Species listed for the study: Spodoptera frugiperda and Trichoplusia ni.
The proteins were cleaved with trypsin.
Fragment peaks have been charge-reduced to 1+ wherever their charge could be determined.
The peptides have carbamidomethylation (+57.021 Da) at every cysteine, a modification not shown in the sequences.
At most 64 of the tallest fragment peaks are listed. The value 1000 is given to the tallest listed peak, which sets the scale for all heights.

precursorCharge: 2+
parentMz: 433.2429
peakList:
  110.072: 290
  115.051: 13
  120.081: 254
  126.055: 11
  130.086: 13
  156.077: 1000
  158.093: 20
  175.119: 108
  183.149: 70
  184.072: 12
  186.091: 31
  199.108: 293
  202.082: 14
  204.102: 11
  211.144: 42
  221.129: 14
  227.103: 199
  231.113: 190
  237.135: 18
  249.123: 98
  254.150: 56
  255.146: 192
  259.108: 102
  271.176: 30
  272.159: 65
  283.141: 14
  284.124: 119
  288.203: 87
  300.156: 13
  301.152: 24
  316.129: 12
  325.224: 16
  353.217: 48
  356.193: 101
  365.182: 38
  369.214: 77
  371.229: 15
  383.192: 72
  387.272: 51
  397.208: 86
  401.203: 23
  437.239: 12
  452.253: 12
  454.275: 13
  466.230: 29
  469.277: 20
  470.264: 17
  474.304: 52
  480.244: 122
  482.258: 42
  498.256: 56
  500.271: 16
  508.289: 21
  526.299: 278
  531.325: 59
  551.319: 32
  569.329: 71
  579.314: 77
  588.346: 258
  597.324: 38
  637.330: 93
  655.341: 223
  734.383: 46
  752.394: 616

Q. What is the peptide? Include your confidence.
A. IPEGLTVH (almost certain, 99%)

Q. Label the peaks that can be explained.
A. [(110.072, "imm. H"), (156.077, "y1"), (183.149, "a2"), (199.108, "PE-CO internal"), (211.144, "b2"), (227.103, "PE internal"), (237.135, "y2-H2O"), (254.150, "GLT-H2O internal"), (255.146, "y2"), (272.159, "GLT internal"), (284.124, "PEG internal"), (300.156, "EGL internal"), (356.193, "y3"), (369.214, "a4"), (371.229, "GLTV internal"), (397.208, "b4"), (401.203, "EGLT internal"), (469.277, "y4"), (498.256, "PEGLT internal"), (508.289, "y5-H2O"), (526.299, "y5"), (597.324, "PEGLTV internal"), (637.330, "y6-H2O"), (655.341, "y6"), (734.383, "y7-H2O"), (752.394, "y7")]

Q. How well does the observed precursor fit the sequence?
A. Calc. m/z 433.2425, error +0.8 ppm.